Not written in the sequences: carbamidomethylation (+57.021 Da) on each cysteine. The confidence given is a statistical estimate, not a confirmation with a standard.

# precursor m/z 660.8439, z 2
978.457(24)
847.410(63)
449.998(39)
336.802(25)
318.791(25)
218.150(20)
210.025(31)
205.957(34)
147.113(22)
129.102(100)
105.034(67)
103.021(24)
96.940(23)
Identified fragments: 129.102 is y1-H2O, 847.410 is y8, 978.457 is y9, 147.113 is y1, 218.150 is y2
Call: KTLMSLAENDAK, probability 90%
Modifications: none; Theoretical neutral mass: 1319.6755 Da; Error: -1.7 ppm; Explained intensity: 46%; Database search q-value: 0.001; Source protein: ATP-dependent DEAD/H RNA helicase, putative (Tc00.1047053506691.14, Q4D976); Protein positions: 221-232; Taxon: Trypanosoma cruzi; Order not fixed by the main ion series: K1-L3, S5-D10

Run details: The study covers Leishmania tarentolae and Trypanosoma cruzi strain CL Brener. The study determines the cryo-EM structure of the 43S pre-initiation complex from Trypanosoma cruzi and compares features with mammals. Mass spectrometry identified the protein composition of purified initiation complexes, including a kinetoplastid-specific DDX60-like helicase. Protease for the digest: trypsin. The instrument in this experiment was Q Exactive.